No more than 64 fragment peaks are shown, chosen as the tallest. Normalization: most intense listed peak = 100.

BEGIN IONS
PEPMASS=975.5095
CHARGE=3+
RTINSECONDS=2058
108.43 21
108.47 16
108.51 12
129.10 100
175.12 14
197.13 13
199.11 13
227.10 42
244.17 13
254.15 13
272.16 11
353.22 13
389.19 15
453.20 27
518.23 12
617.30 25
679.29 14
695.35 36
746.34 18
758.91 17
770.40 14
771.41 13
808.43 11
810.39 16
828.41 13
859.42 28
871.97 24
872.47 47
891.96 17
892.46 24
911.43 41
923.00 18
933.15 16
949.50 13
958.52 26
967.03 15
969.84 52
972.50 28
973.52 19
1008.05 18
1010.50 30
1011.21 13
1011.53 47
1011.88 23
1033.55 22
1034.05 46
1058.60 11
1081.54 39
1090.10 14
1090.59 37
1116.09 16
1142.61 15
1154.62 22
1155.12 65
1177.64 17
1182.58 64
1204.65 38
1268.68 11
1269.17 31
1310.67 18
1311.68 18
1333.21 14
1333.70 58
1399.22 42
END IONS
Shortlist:
1. KMEEVEIIGIKDTQKTAVTDIEMFR	secure
PTMs: none; Molecular formula: C127H214N32O42S2; Calculated monoisotopic mass: 2923.5035 Da; Explained intensity: 54%; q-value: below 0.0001; From protein: Elongation factor Tu (tuf, B2UQY9); Position in protein: 239-263; Order not fixed by the main ion series: K1-M2, G9-I10, K11-D12, T13-Q14, I21-F24
Fragment matches: y1 = 175.12 | y5 = 695.35 | y6 = 810.39 | y7 = 911.43 | y8 = 1010.50 | y9 = 1081.54 | y10 = 1182.58 | y11 = 1310.67 | y13²⁺ = 770.40 | y15²⁺ = 891.96 | y18²⁺ = 1033.55 | y19²⁺ = 1090.10 | y20²⁺ = 1154.62 | y22²⁺ = 1268.68 | y23²⁺ = 1333.21 | b3 = 389.19 | b4 = 518.23 | b5 = 617.30 | b6 = 746.34 | b7 = 859.42 | b8 = 972.50 | b10 = 1142.61 | b15²⁺ = 871.97 | b9-H2O = 1011.53 | b17-NH3²⁺ = 949.50 | p-NH3³⁺ = 969.84 | TAV-H2O internal = 254.15 | TAV internal = 272.16 | b15²⁺ isotope = 872.47 | y15²⁺ isotope = 892.46 | y18²⁺ isotope = 1034.05 | y19²⁺ isotope = 1090.59 | y22²⁺ isotope = 1269.17 | y11 isotope = 1311.68

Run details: The sample analysed here came from Akkermansia muciniphila ATCC BAA-835. Sample details: strain: MucT (ATCC BAA-835); material: cells; medium: basal medium; treatment: vehicle control; time: 21 h. Protease used: trypsin. Mass spectrometer Orbitrap Exploris 480, fragmentation HCD.